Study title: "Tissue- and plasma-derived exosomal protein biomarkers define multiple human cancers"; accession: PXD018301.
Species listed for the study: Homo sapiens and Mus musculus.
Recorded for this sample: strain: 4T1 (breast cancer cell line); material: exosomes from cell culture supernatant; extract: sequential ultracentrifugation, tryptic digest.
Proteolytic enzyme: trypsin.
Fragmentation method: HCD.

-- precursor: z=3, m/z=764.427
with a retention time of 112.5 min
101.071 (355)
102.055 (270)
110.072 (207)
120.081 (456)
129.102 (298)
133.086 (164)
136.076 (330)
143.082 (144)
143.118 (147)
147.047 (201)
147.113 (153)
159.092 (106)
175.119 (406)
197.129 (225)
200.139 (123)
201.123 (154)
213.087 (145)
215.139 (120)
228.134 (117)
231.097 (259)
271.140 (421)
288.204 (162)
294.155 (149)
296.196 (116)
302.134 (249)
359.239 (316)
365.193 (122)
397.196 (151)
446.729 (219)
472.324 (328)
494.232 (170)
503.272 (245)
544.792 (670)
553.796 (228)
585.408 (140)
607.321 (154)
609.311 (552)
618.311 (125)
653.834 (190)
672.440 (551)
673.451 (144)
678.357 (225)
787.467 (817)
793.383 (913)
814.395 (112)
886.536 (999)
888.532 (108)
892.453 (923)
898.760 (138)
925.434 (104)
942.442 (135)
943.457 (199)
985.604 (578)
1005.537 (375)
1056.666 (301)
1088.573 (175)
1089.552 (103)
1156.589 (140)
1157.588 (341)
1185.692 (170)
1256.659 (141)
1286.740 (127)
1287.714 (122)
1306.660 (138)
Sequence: VH[Carbamidomethyl]AELADVLTEAVVDSILAIR
Match probability: 45%
Alternative assignments: [Carbamidomethyl]-VHAELADVLTEAVVDSILAIR (30%)
Neutral mass: 2290.259 Da
Identified fragments under the best match: E immonium at 102.06, H immonium at 110.07, y1 at 175.12, LT-H2O internal at 197.13, SI internal at 201.12, TE-H2O internal at 213.09, LT internal at 215.14, TE internal at 231.10, y2 at 288.20, b2 at 294.16, TEA internal at 302.13, y3 at 359.24, b3 at 365.19, b7++ at 397.20, b8++ at 446.73, y4 at 472.32, b4 at 494.23, b9++ at 503.27, b10-H2O++ at 544.79, b10++ at 553.80, y5 at 585.41, b5 at 607.32, b11-H2O++ at 609.31, b11++ at 618.31, b12++ at 653.83, y6 at 672.44, b6 at 678.36, y7 at 787.47, b7 at 793.38, y8 at 886.54, b8 at 892.45, y9 at 985.60, b9 at 1005.54, b10-H2O at 1088.57, y11 at 1185.69, y12 at 1286.74, b12 at 1306.66